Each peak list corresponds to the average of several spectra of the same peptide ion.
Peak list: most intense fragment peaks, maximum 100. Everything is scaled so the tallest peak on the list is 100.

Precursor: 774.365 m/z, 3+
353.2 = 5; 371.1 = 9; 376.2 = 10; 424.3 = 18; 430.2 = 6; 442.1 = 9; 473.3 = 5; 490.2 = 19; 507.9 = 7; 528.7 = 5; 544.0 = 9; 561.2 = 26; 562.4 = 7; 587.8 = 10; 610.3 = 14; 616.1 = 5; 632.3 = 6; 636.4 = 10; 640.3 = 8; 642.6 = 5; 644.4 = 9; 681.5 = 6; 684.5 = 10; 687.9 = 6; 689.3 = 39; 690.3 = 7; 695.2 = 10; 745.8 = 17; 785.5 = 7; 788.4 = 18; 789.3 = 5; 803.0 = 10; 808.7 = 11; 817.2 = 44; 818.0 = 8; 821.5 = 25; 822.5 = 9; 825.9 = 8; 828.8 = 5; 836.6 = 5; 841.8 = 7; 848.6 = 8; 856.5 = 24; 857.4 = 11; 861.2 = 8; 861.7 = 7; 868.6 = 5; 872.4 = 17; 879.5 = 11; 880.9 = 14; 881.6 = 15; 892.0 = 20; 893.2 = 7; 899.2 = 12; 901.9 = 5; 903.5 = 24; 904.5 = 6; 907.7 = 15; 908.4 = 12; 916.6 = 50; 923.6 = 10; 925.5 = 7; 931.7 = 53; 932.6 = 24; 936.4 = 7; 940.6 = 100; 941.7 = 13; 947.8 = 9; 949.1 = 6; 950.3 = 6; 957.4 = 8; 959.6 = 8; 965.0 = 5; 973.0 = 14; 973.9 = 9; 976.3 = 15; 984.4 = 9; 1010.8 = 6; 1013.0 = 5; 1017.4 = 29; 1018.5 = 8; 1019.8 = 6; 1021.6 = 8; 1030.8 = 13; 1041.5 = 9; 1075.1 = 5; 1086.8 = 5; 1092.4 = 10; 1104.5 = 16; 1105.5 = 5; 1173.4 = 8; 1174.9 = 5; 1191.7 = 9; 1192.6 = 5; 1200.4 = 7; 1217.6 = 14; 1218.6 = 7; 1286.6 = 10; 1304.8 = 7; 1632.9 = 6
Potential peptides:
#1 DPASAPAPNPWSINDVQANNDK, probability 99%
Modified residues: none; Calculated mass: 2320.0720 Da; Cleavages seen: 14 of 21
Labelled peaks:
353.2: b4-H2O
371.1: b4
376.2: y3
442.1: b5
490.2: y4
544.0: b11-H2O++
561.2: y5
610.3: b7
689.3: y6
690.3: y6 iso1
788.4: y7
789.3: y7 iso1
817.2: b16++
821.5: b9
822.5: b9 iso1
856.5: y15++
880.9: b17++
892.0: y16++
903.5: y8
904.5: y8 iso1
916.6: b18++
931.7: y17-H2O++
940.6: y17++
976.3: y18++
1017.4: y9
1018.5: y9 iso1
1021.6: b20-H2O++
1030.8: b20++
1104.5: b11
1105.5: b11 iso1
1217.6: y11
1218.6: y11 iso1
1286.6: b13-H2O
1632.9: b16

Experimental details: The sample was sourced from Schizosaccharomyces pombe. MS2 fragmentation method: CID. Expect fragment mass errors of up to 0.5 m/z.